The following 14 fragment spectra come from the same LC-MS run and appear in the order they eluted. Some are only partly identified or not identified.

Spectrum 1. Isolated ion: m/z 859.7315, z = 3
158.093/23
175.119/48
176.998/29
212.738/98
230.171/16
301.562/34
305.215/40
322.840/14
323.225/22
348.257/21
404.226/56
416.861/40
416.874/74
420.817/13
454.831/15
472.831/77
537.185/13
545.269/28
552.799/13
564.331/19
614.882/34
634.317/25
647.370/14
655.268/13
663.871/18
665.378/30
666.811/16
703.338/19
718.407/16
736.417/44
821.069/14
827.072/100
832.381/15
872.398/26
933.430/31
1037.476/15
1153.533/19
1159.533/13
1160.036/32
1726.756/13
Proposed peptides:
  (tmtpro)-TSATAPAGGEQDRTES(ph)TETGAR (highly likely, 95%)
Molecular formula: C93[13C]7H167N30[15N]2O45P
Bonds covered: 6 of 21
Observed mass: 2576.173 Da
Interpreted peaks: y1-NH3 = 158.093; y1 = 175.119; intact tag = 305.215; y4 = 404.226; y10-H3PO4++ = 545.269; b3 = 564.331; y6 = 634.317; b4-H2O = 647.370; b4 = 665.378; y12-H3PO4++ = 666.811; y7-H3PO4 = 703.338; b5-H2O = 718.407; b5 = 736.417; precursor-H3PO4+++ = 827.072; y8-H3PO4 = 832.381; y17-H3PO4++ = 872.398; y9-H3PO4 = 933.430; y21-H3PO4++ = 1037.476

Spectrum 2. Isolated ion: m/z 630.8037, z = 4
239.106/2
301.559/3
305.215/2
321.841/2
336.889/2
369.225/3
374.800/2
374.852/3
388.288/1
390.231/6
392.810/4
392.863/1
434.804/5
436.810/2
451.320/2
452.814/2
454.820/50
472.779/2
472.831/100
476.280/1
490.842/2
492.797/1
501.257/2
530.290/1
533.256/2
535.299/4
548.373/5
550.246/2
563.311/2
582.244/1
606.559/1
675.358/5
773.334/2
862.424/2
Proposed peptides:
  (tmtpro)-GNSPSDES(ph)EERERDPK(tmtpro) (more likely than not, 80%)
  (tmtpro)-GNSPS(ph)DESEERERDPK(tmtpro) (less likely, 10%)
Positional isomers that this scan does not fully resolve.
Observed mass: 2519.186 Da
Interpreted peaks under the best match: intact tag = 305.215; y1 = 451.320; b2 = 476.280; y2 = 548.373; b3 = 563.311; b6 = 862.424

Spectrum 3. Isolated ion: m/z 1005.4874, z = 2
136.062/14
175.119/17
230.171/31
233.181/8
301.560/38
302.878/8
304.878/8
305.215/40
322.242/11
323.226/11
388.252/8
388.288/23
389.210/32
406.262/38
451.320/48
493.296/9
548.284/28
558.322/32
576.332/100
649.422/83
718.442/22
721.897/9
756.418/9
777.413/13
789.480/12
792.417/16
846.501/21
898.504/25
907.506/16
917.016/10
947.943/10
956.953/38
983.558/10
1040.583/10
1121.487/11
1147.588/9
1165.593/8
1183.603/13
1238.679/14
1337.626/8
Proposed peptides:
  (tmtpro)-TST(ph)PTGHGAS(ph)PTK(tmtpro) (highly likely, 90%)
  (tmtpro)-TST(ph)PTGHGASPT(ph)K(tmtpro) (less likely, 5%)
Positional isomers that this scan does not fully resolve.
Molecular formula: C67[13C]14H136N18[15N]4O32P2
Bonds covered: 4 of 12
Observed mass: 2008.960 Da
Interpreted peaks under the best match: intact tag = 305.215; b1 = 406.262; y1 = 451.320; b2 = 493.296; b3-H3PO4 = 576.332; y3 = 649.422; y4-H3PO4 = 718.442; y5-H3PO4 = 789.480; y6-H3PO4 = 846.501; y7-H3PO4 = 983.558; y8-H3PO4 = 1040.583; y10-H3PO4 = 1238.679

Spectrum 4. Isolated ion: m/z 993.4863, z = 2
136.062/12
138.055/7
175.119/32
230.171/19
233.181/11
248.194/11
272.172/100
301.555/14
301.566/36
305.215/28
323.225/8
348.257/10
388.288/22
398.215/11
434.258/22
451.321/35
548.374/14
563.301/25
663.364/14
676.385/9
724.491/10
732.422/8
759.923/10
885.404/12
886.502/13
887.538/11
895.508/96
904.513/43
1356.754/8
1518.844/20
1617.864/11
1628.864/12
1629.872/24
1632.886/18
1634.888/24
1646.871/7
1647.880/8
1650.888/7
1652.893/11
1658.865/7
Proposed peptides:
  (tmtpro)-EELS(ph)ASGK(tmtpro)GS(ph)PR (more likely than not, 70%)
  (tmtpro)-EELSAS(ph)GK(tmtpro)GS(ph)PR (less likely, 25%)
Positional isomers that this scan does not fully resolve.
Observed mass: 1984.958 Da
Interpreted peaks under the best match: y1 = 175.119; y2 = 272.172; intact tag = 305.215; y4-H3PO4 = 398.215; b1 = 434.258; b2 = 563.301; b3 = 676.385; y6-H3PO4 = 887.538

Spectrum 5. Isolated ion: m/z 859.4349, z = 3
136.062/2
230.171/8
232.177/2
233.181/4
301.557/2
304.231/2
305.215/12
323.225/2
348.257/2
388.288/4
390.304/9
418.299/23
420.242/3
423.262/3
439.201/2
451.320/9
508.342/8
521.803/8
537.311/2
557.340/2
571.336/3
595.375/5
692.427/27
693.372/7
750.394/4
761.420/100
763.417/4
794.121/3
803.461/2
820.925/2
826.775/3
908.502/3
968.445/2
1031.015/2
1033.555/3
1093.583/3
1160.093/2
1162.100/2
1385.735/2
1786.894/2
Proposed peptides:
  (tmtpro)-LPSSRQS(ph)VEDNASEPSGK(tmtpro) (highly likely, 90%)
Molecular formula: C92[13C]14H177N26[15N]4O41P
Bonds covered: 8 of 17
Observed mass: 2575.283 Da
Interpreted peaks: intact tag = 305.215; a1 = 390.304; b1 = 418.299; b5++ = 423.262; y1 = 451.320; y2 = 508.342; b7-H3PO4++ = 521.803; b8-H3PO4++ = 571.336; y3 = 595.375; y4 = 692.427; b10-H3PO4++ = 693.372; b11-H3PO4++ = 750.394; y5-H2O = 803.461; precursor-H3PO4+++ = 826.775; y6 = 908.502; y17-H3PO4++ = 1031.015; y8 = 1093.583; b10-H3PO4 = 1385.735; b14-H3PO4 = 1786.894

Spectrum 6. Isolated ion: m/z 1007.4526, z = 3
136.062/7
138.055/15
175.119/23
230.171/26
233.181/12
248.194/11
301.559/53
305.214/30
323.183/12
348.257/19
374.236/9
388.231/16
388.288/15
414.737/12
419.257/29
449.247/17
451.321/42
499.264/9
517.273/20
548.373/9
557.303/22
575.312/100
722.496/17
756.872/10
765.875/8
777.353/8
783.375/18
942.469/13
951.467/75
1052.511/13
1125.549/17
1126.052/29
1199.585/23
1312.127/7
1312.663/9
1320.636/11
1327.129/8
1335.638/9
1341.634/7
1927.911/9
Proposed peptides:
  (tmtpro)-NSS(ph)PRS(ph)PTNSSEIFTPAHEENVR (about even, 55%)
  (tmtpro)-NSS(ph)PRSPTNSS(ph)EIFTPAHEENVR (less likely, 20%)
  (tmtpro)-NSS(ph)PRSPTNS(ph)SEIFTPAHEENVR (less likely, 15%)
Positional isomers that this scan does not fully resolve.
Observed mass: 3019.336 Da
Interpreted peaks under the best match: y1 = 175.119; intact tag = 305.214; y3 = 388.231; b5-H3PO4++ = 414.737; b1 = 419.257; y4-H2O = 499.264; y4 = 517.273; b3-H3PO4 = 575.312; y6 = 783.375; y8 = 951.467; y9 = 1052.511; y20-H3PO4++ = 1125.549; y20-H3PO4++ 13C = 1126.052; y10 = 1199.585; y11 = 1312.663; y17 = 1927.911

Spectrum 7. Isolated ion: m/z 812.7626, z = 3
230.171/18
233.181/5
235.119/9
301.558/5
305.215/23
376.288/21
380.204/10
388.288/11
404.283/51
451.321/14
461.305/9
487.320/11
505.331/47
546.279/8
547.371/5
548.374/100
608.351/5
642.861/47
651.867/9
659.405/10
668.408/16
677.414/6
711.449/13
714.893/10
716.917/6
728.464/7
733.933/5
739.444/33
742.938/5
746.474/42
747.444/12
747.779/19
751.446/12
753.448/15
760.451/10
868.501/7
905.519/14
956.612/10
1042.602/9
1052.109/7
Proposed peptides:
  (tmtpro)-VTPHPS(ph)PRGS(ph)PLPTPK(tmtpro) (highly likely, 95%)
Molecular formula: C91[13C]14H174N24[15N]4O33P2
Bonds covered: 7 of 15
Observed mass: 2435.266 Da
Interpreted peaks: internal PH = 235.119; intact tag = 305.215; a1 = 376.288; b1 = 404.283; y1 = 451.321; b2-H2O = 487.320; b2 = 505.331; y2 = 548.374; b9-H3PO4++ = 608.351; y10-H3PO4++ = 668.408; a4 = 711.449; y4-H2O = 728.464; b4 = 739.444; y4 = 746.474; b6-H3PO4 = 905.519; y6 = 956.612

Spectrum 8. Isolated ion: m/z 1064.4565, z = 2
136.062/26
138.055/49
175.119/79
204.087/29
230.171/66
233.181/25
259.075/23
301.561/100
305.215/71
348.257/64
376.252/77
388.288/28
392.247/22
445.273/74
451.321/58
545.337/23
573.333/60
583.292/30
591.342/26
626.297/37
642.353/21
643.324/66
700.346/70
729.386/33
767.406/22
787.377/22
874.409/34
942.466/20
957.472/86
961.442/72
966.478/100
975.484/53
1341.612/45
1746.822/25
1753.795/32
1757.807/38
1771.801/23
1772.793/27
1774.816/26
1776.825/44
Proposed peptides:
  [+304.2071]-ASQS[+79.9663]S[+79.9663]LESSSGPPC[+58.0055]IR (about even, 40%)
  [+304.2071]-AS[+79.9663]QSS[+79.9663]LESSSGPPC[+58.0055]IR (less likely, 25%)
  [+304.2071]-AS[+79.9663]QS[+79.9663]SLESSSGPPC[+58.0055]IR (less likely, 20%)
Positional isomers that this scan does not fully resolve.
Observed mass: 2126.898 Da
Interpreted peaks under the best match: y1 = 175.119; intact tag = 305.215; a1 = 348.257; b1 = 376.252; b2-H2O = 445.273; b3-H2O = 573.333; b3 = 591.342; y5-NH3 = 626.297; y5 = 643.324; y6 = 700.346; y7 = 787.377; y8 = 874.409; y9 = 961.442

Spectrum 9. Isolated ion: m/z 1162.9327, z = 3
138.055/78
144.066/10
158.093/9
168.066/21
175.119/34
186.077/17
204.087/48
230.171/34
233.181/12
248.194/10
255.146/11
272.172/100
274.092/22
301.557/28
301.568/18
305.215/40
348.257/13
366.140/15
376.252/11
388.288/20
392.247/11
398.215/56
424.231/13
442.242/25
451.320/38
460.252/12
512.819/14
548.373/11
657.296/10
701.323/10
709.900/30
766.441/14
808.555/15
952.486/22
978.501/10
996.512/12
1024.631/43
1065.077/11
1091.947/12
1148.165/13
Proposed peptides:
  (tmtpro)-AK(tmtpro)TDHGAEIVYK(tmtpro)S(ph)PVVSGDTS(ph)PR (more likely than not, 75%)
  (tmtpro)-AK(tmtpro)TDHGAEIVYK(tmtpro)S(ph)PVVS(ph)GDTSPR (less likely, 10%)
Positional isomers that this scan does not fully resolve.
Observed mass: 3485.776 Da
Interpreted peaks under the best match: y1-NH3 = 158.093; y1 = 175.119; y2-NH3 = 255.146; y2 = 272.172; intact tag = 305.215; a1 = 348.257; b1 = 376.252; y4-H3PO4 = 442.242; b4++ = 512.819; y7-H3PO4 = 701.323; b8++ = 709.900; b9++ = 766.441; b2 = 808.555; y10-H3PO4 = 996.512; b4 = 1024.631; b13-H3PO4++ = 1148.165

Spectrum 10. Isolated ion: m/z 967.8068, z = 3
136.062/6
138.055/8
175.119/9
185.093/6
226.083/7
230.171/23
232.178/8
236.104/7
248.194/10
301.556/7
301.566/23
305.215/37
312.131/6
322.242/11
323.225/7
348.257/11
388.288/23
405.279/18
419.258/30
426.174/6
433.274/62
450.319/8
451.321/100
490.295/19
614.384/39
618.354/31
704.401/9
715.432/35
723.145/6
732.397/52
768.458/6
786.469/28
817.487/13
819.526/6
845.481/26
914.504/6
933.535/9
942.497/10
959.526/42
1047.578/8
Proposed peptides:
  (tmtpro)-NAQNINPS(ph)SSQNSQNFATYK(tmtpro) (less likely, 30%)
  (tmtpro)-NAQNINPSS(ph)SQNSQNFATYK(tmtpro) (less likely, 25%)
  (tmtpro)-NAQNINPSSS(ph)QNSQNFATYK(tmtpro) (less likely, 20%)
  (tmtpro)-NAQNINPSSSQNS(ph)QNFATYK(tmtpro) (less likely, 20%)
Positional isomers that this scan does not fully resolve.
Observed mass: 2900.399 Da
Interpreted peaks under the best match: intact tag = 305.215; b1 = 419.258; y1 = 451.321; b2 = 490.295; y2 = 614.384; b3 = 618.354; a4 = 704.401; y3 = 715.432; b4 = 732.397; y4-H2O = 768.458; y4 = 786.469; a5 = 817.487; b5 = 845.481; y5 = 933.535; b6-NH3 = 942.497; b6 = 959.526; y6 = 1047.578

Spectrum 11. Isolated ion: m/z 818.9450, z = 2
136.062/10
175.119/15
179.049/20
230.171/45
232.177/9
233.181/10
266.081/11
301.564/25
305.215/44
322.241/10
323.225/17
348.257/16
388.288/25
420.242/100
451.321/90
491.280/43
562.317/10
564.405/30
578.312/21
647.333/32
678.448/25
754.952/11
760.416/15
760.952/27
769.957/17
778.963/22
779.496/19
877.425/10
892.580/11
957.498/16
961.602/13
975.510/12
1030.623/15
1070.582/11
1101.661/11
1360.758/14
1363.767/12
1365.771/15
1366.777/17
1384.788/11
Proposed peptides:
  (tmtpro)-DASS(ph)LTNLK(tmtpro) (almost certain, 99%)
Molecular formula: C55[13C]14H120N13[15N]4O25P
Bonds covered: 8 of 8
Observed mass: 1635.875 Da
Interpreted peaks: intact tag = 305.215; b1 = 420.242; y1 = 451.321; b2 = 491.280; y2 = 564.405; b3 = 578.312; b4-H3PO4 = 647.333; y3 = 678.448; b5-H3PO4 = 760.416; precursor-H3PO4++ = 769.957; y4 = 779.496; y5 = 892.580; y6-H3PO4 = 961.602; b7-H3PO4 = 975.510

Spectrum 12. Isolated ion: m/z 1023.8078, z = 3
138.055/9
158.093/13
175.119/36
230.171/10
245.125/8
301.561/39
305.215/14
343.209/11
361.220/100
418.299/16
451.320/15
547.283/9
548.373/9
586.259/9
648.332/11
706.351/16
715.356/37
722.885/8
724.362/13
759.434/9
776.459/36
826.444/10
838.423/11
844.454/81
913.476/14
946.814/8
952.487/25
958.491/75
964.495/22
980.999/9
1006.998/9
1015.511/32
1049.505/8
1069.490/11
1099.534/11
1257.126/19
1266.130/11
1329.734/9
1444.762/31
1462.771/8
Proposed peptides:
  (tmtpro)-ISRDELS(ph)LEDSSRGES(ph)PVTADVSR (highly likely, 85%)
Molecular formula: C113[13C]7H204N34[15N]2O53P2
Bonds covered: 7 of 23
Observed mass: 3068.402 Da
Interpreted peaks: y1-NH3 = 158.093; y1 = 175.119; y2-NH3 = 245.125; intact tag = 305.215; y3-H2O = 343.209; y3 = 361.220; b1 = 418.299; y5 = 547.283; y6 = 648.332; y14-H3PO4++ = 715.356; b10-H3PO4++ = 722.885; b4-NH3 = 759.434; b4 = 776.459; y8-H2O = 826.444; y8 = 844.454; y9-H3PO4 = 913.476; b15-H3PO4++ = 980.999; y11-H3PO4 = 1099.534; b9-H3PO4 = 1329.734; b10-H3PO4 = 1444.762

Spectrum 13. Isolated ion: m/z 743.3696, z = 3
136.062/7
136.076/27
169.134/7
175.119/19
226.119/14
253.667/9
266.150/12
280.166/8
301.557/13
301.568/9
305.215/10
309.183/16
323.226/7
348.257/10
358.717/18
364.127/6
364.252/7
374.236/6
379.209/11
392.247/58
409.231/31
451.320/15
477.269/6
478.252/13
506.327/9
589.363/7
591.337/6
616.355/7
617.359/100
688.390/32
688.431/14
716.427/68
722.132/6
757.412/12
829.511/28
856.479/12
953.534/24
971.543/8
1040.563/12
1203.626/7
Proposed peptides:
  (tmtpro)-SPQVLYS(ph)PVSPLS(ph)PHR (highly likely, 85%)
  (tmtpro)-SPQVLY(ph)SPVSPLS(ph)PHR (less likely, 10%)
  (tmtpro)-SPQVLYSPVS(ph)PLS(ph)PHR (less likely, 5%)
Positional isomers that this scan does not fully resolve.
Molecular formula: C88[13C]7H153N23[15N]2O32P2
Bonds covered: 6 of 15
Observed mass: 2227.087 Da
Interpreted peaks under the best match: immonium Y = 136.076; y1 = 175.119; internal PQ = 226.119; intact tag = 305.215; internal S(ph)PV = 364.127; a1 = 364.252; b1 = 392.247; y3 = 409.231; y4-H3PO4 = 478.252; a3 = 589.363; y5-H3PO4 = 591.337; b3 = 617.359; y6-H3PO4 = 688.390; a4 = 688.431; b4 = 716.427; b5 = 829.511; y9-H3PO4 = 971.543

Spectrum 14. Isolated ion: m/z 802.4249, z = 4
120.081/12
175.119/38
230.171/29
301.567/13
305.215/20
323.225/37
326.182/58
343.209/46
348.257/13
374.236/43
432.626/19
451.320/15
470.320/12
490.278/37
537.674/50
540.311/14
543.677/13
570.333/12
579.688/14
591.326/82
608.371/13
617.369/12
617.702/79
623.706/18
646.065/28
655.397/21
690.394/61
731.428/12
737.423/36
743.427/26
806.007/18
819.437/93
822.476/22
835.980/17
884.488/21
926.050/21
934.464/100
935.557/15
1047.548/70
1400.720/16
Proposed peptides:
  (tmtpro)-K(tmtpro)K(tmtpro)GS(ph)ISDGS(ph)NILDEVTFPAR (about even, 45%)
  (tmtpro)-K(tmtpro)K(tmtpro)GSIS(ph)DGS(ph)NILDEVTFPAR (about even, 40%)
Positional isomers that this scan does not fully resolve.
Observed mass: 3205.670 Da
Interpreted peaks under the best match: immonium F = 120.081; y1 = 175.119; intact tag = 305.215; y3-NH3 = 326.182; y3 = 343.209; y4 = 490.278; b7+++ = 570.333; y5 = 591.326; y6 = 690.394; b7-H3PO4++ = 806.007; y7 = 819.437; y8 = 934.464; y9 = 1047.548; y13-H3PO4 = 1400.720

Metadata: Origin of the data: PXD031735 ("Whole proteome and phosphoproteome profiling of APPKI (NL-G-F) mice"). This one is from Mus musculus. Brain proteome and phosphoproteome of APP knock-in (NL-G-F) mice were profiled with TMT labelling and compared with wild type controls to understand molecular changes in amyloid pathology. Sample conditions: material: brain. The protease here was trypsin. The measurements used Q Exactive HF as the mass spectrometer and HCD for fragmentation.